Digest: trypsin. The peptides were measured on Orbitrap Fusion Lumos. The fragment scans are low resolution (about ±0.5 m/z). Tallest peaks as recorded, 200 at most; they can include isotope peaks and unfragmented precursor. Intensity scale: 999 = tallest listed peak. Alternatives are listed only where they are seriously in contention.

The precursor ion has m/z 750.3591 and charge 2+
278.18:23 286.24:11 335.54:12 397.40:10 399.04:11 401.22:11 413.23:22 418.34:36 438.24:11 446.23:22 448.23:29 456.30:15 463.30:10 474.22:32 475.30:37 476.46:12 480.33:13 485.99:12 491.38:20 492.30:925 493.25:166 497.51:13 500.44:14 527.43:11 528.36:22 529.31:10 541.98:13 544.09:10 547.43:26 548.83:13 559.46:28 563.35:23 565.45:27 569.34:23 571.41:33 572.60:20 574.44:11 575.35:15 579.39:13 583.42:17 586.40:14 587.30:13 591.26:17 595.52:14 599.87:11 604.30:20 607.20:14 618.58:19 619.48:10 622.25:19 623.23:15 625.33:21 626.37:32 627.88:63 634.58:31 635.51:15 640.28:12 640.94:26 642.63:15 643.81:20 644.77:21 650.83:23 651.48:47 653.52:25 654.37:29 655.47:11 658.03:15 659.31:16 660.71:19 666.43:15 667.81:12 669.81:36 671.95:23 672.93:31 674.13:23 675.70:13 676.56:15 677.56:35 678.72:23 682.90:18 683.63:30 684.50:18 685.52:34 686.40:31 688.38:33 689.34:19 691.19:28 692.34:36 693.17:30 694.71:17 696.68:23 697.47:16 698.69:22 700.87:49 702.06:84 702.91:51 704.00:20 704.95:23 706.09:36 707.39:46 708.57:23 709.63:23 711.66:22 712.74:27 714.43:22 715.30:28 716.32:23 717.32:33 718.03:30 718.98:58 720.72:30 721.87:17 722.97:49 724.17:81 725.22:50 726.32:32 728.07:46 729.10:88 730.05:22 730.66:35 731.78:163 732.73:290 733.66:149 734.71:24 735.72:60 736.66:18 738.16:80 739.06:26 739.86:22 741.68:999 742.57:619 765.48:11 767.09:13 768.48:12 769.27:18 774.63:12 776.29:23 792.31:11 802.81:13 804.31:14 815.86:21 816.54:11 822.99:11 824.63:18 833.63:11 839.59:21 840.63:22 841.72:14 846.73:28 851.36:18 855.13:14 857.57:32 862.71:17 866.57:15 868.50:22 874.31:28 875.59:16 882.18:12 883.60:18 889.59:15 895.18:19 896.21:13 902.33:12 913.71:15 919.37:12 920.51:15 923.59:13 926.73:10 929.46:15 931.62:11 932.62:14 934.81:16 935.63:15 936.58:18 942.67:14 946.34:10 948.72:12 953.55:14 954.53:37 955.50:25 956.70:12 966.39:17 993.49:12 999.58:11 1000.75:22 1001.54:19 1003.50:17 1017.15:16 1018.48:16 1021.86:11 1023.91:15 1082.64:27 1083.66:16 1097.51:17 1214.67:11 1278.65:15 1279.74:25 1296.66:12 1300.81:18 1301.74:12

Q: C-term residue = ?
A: K, that is, lysine.

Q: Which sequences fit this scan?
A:
#1 QASMKDYEETIGK (confidence 0.99)

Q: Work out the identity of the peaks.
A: 547.43 y5; 954.53 y8; 528.36 b5-H2O; 741.68 parent-H2O++; 955.50 y8 isotope

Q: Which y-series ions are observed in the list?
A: y5 and y8.